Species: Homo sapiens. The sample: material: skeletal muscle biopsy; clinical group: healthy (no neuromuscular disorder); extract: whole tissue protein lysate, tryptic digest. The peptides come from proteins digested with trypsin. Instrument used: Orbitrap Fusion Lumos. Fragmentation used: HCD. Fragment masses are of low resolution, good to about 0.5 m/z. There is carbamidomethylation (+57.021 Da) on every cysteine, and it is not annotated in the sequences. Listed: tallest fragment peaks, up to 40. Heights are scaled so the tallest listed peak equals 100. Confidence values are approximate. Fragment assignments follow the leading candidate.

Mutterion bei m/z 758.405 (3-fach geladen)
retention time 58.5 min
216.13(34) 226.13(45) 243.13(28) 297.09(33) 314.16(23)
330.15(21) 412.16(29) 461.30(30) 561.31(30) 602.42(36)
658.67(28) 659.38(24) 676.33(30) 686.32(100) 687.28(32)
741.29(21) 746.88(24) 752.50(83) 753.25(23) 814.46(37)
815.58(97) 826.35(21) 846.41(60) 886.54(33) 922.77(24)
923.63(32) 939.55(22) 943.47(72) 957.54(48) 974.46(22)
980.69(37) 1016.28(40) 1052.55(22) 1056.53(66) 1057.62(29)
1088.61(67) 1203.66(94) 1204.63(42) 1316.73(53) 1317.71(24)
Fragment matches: 461.30 y5 | 686.32 y7 | 814.46 y8 | 943.47 y9 | 1056.53 y10 | 1203.66 y11 | 602.42 y11(2+) | 1316.73 y12 | 658.67 y12(2+) | 815.58 y15(2+) | 922.77 y17(2+) | 980.69 y18(2+) | 1016.28 y19(2+) | 243.13 b2 | 314.16 b3 | 957.54 b9 | 330.15 y3-17 | 297.09 b3-17 | 412.16 b4-17 | 826.35 b8-18 | 1052.55 b10-18 | 752.50 prec-18(3+) | 687.28 y7+i | 1057.62 y10+i | 1204.63 y11+i | 1317.71 y12+i
Call: QNAN[Deamidated]SQLSILFIEKPQGGTVK
Probability: 0.70
Alternatives: QNANSQ[Deamidated]LSILFIEKPQGGTVK [0.20]; anything else [0.10]
Protein match: Myosin-binding protein C, slow-type (MYBPC1, Q00872); Location: 50-70; Measured neutral mass: 2272.193 Da